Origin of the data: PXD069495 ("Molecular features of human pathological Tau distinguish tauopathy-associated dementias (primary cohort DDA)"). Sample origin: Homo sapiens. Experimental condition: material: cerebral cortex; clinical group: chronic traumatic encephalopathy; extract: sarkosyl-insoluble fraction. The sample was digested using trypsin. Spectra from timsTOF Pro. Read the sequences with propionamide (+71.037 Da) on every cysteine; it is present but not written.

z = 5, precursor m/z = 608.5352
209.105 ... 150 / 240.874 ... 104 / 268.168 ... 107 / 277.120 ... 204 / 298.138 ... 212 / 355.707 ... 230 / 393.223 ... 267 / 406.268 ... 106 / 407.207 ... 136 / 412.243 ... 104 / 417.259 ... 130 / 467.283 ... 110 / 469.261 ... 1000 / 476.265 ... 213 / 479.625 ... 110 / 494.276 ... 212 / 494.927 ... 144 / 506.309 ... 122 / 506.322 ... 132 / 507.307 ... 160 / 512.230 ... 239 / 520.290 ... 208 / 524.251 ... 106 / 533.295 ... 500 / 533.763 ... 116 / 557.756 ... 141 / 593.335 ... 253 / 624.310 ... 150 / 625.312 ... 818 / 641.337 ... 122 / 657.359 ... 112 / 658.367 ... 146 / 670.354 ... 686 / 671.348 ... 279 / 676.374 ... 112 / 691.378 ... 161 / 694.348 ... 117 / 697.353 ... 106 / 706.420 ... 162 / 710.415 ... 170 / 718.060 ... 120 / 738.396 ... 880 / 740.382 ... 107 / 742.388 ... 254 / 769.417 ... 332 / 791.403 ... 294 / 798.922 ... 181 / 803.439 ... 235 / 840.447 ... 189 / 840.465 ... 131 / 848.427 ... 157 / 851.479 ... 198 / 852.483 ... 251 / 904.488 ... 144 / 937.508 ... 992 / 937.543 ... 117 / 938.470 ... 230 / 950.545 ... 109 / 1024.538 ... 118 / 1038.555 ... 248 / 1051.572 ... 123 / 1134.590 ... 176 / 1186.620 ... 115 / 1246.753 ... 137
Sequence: LLSHCLLVTLAAHLPAEFTPAVHASLDK
Estimated confidence: good, 90%
Mods: only the fixed ones | Chemical formula: C139H224N36O38S | Monoisotopic mass: 3037.6423 Da | Mass error: -0.9 ppm | Explained intensity: 51% | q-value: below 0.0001 | Source protein: Hemoglobin subunit alpha (HBA1, P69905) | Location: 101-128 | Protein's organism: Homo sapiens | Precursor neutral mass: 3037.640 Da
Peak identities:
209.105  internal AH
277.120  internal EF
298.138  internal PAE
393.223  internal LAAH
469.261  y9++
476.265  internal PAVHA
494.927  y14+++
512.230  internal LSHC
533.295  y5+
625.312  b5+
670.354  y6+
738.396  b6+
769.417  y7+
840.465  y8+
851.479  b7+
937.508  y9+
950.545  b8+
1038.555  y10+
1051.572  b19++